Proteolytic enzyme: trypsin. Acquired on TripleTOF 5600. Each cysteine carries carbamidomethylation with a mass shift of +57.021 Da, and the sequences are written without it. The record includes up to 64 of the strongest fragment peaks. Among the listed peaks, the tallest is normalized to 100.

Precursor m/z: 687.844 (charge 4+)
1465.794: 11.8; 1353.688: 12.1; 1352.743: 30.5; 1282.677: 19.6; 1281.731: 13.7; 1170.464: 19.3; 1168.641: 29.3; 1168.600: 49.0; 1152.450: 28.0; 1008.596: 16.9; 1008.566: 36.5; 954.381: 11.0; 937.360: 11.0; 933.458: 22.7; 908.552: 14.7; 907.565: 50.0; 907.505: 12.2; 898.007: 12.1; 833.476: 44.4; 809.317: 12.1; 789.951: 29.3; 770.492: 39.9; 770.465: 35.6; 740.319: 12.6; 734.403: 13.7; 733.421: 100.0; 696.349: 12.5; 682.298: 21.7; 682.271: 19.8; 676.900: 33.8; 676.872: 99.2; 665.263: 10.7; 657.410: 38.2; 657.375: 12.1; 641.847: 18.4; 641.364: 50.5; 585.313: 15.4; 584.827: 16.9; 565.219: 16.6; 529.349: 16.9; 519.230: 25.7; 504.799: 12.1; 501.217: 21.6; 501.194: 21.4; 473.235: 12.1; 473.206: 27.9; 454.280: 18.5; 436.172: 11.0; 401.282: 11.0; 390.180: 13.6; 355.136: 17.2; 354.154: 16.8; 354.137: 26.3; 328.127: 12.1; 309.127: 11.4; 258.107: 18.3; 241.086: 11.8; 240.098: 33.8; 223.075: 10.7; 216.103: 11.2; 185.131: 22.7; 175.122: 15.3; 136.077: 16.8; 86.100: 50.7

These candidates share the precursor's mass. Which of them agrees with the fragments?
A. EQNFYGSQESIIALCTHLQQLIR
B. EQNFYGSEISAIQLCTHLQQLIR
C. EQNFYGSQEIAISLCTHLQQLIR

EQNFYGSQESIIALCTHLQQLIR, labeled A. Matched b and y ions stand at 23 for A, 15 for B and 18 for C.

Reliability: secure, 99%
Peak assignments: 136.077 Y immonium, 240.098 b2-H2O, 241.086 b2-NH3, 258.107 b2, 354.137 b3-H2O, 390.180 internal QNF, 401.282 y3, 454.280 y7++, 501.217 b4-H2O, 504.799 y8++, 519.230 b4, 529.349 y4, 584.827 y9++, 641.364 y10++, 657.410 y5, 665.263 b5-NH3, 676.872 y11++, 682.271 b5, 733.421 y12++, 770.492 y6, 789.951 y13++, 809.317 b7-NH3, 833.476 y14++, 898.007 y15++, 907.565 y7, 937.360 b8-NH3, 954.381 b8, 1008.596 y8, 1152.450 b10-H2O, 1168.641 y9, 1170.464 b10, 1281.731 y10, 1352.743 y11